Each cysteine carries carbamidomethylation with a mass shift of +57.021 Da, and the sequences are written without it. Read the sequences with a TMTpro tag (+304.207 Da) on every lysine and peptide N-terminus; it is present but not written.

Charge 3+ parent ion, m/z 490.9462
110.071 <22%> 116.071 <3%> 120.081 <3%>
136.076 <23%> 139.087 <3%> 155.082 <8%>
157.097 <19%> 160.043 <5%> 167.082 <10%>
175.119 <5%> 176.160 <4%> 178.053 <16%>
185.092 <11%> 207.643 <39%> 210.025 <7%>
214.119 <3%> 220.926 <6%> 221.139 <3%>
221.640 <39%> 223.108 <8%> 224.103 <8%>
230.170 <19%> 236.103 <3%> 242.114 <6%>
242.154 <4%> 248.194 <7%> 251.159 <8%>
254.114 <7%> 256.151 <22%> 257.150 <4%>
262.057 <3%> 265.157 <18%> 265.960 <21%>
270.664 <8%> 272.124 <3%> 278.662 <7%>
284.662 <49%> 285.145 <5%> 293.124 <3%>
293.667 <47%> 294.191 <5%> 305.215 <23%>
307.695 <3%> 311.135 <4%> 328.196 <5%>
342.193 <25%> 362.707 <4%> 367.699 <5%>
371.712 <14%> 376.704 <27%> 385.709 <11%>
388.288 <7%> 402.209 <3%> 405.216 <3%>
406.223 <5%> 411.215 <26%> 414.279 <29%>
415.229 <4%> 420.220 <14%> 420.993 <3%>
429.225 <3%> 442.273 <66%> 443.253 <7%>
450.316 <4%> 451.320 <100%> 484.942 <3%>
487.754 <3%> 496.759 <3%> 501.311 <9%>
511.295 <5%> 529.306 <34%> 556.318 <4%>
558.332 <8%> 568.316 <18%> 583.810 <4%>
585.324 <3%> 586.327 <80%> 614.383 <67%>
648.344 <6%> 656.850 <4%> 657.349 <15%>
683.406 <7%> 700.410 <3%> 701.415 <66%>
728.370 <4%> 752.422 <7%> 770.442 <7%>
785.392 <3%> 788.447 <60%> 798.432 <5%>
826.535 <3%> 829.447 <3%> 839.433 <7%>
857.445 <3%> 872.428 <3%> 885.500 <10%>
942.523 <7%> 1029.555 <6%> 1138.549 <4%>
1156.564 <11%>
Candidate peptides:
- HSGPSSYK | firm
Modifications: only the fixed ones
Elemental formula: C53[13C]14H105N13[15N]4O19
Monoisotopic mass: 1469.8124 Da
Explained intensity: 73%
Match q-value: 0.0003
Species: Mus musculus
Measured neutral mass: 1469.817 Da
Assigned peaks: 451.320 is y1 | 614.383 is y2 | 307.695 is y2++ | 701.415 is y3 | 788.447 is y4 | 885.500 is y5 | 443.253 is y5++ | 942.523 is y6 | 1029.555 is y7 | 442.273 is b1 | 221.640 is b1++ | 529.306 is b2 | 265.157 is b2++ | 586.327 is b3 | 293.667 is b3++ | 342.193 is b4++ | 385.709 is b5++ | 857.445 is b6 | 429.225 is b6++ | 683.406 is y3-H2O | 770.442 is y4-H2O | 511.295 is b2-H2O | 256.151 is b2-H2O++ | 568.316 is b3-H2O | 284.662 is b3-H2O++ | 376.704 is b5-H2O++ | 839.433 is b6-H2O | 420.220 is b6-H2O++ | 414.279 is a1 | 501.311 is a2 | 558.332 is a3 | 829.447 is a6 | 484.942 is p-H2O+++ | 155.082 is int. GP | 157.097 is int. PS-CO | 167.082 is int. PS-H2O | 185.092 is int. PS | 224.103 is int. SGP-H2O | 242.114 is int. SGP | 254.114 is int. PSS-H2O | 272.124 is int. PSS | 110.071 is imm H | 136.076 is imm Y | 305.215 is tag ion

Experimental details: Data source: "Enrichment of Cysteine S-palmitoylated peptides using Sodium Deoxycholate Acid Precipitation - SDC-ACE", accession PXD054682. The study covers Acyrthosiphon pisum and Mus musculus. Sample conditions: material: tissue membrane protein fraction (pooled TMT mix of six tissues); tmt channels: kidney, heart, brain, liver, brown adipose tissue, white adipose tissue (2 replicates each), tissue mixture; extract: SDC-ACE enriched de-palmitoylated peptides; method: TMTpro labelling, high pH RP fractionation, Orbitrap Exploris 480, HCD; fraction: high pH fraction 05. The sample was digested using trypsin. Acquired with HCD fragmentation.